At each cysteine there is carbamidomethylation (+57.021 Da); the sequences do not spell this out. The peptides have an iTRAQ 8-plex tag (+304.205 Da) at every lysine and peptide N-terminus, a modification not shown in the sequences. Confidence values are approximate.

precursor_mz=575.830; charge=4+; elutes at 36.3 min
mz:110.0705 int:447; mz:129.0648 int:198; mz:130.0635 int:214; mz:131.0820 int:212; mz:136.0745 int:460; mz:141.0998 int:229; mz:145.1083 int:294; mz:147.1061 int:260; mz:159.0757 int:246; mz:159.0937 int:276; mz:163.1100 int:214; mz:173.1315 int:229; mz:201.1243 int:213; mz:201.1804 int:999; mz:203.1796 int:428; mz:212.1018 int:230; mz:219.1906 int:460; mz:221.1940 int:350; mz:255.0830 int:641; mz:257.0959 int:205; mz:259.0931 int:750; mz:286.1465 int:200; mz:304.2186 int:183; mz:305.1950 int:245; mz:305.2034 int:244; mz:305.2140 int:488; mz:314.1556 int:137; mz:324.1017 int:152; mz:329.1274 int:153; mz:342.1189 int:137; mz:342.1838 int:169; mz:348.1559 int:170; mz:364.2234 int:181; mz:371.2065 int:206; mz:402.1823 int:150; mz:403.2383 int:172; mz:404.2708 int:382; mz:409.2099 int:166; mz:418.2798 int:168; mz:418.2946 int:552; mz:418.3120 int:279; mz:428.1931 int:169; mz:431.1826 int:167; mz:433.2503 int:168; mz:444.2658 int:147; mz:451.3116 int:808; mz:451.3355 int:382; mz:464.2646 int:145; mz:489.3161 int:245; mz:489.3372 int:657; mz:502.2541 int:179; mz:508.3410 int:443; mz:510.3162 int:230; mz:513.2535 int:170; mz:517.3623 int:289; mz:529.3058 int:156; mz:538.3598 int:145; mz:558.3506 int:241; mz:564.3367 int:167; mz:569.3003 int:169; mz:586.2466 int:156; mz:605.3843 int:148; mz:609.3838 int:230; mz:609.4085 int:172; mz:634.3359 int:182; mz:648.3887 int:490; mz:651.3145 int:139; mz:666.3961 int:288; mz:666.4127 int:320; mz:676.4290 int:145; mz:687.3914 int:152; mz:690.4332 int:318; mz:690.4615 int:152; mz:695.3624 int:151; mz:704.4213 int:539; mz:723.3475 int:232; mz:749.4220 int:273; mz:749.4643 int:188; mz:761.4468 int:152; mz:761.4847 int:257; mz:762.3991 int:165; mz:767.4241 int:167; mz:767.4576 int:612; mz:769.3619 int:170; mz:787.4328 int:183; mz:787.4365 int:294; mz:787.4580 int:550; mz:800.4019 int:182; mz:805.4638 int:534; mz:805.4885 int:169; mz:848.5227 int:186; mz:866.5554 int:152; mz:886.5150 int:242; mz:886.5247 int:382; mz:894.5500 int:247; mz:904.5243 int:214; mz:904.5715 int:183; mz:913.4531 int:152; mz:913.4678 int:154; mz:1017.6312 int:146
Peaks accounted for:
y1 +K	451.3116
y2 +G	508.3410
y3 +T	609.3838
y3^2+	305.1950
y4 +G	666.4127
y5 +T	767.4576
b1 +L	418.2946
b2 +A	489.3372
b4 +SQ	704.4213
b5 +T	805.4638
b6 +V	904.5243
b7 +L	1017.6312
y4-18	648.3887
y6-18	848.5227
b3-18	558.3506
b4-17	687.3914
b5-18	787.4580
b6-18	886.5247
a4	676.4290
cleaved tag	305.2140
Call: LASQTVLGAASMVTGTGK
How sure: 99%
Other possibilities: none in contention
Order not fixed by the main ion series: S3-Q4, G8-V13

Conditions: Species: Arachis hypogaea. Experimental condition: run type: fraction series; material: shell; extract: high-pH reversed-phase peptide fraction; itraq channels: mixed treatment conditions. Digested with trypsin. Which instrument? TripleTOF 5600.